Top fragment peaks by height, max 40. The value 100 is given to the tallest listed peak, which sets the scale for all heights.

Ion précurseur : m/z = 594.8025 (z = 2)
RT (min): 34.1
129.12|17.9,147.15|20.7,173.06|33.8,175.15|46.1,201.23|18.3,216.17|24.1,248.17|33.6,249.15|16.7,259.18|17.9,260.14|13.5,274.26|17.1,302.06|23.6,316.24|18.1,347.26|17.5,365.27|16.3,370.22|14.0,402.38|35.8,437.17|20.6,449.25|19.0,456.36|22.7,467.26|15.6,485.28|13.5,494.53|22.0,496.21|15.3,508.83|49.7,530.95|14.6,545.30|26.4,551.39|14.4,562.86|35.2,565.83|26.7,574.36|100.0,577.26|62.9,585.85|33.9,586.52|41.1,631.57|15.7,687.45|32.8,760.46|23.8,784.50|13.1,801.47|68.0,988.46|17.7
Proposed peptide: GDSQNLGDKVR (almost certain)
Modifications: none | Formula: C47H81N17O19 | Mass error: +0.8 ppm | Intensity explained: 43% | Cleavages seen: 8 of 10 | Precursor neutral mass: 1187.590 Da
Labelled peaks: b2+ = 173.06, y1+ = 175.15, b3+ = 260.14, y2+ = 274.26, b4-H2O+ = 370.22, y3+ = 402.38, b5-NH3+ = 485.28, y9++ = 508.83, y5+ = 574.36, p-H2O++ = 585.85, y6+ = 687.45, y7-NH3+ = 784.50, y7+ = 801.47

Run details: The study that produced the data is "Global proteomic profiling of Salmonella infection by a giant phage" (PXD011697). Source species: Salmonella phage SPN3US. Sample conditions: material: cells; medium: M9CA medium with glucose. The proteins underwent trypsin digestion. Which instrument? Orbitrap Fusion Lumos. The fragment scans are low resolution (about ±0.5 m/z).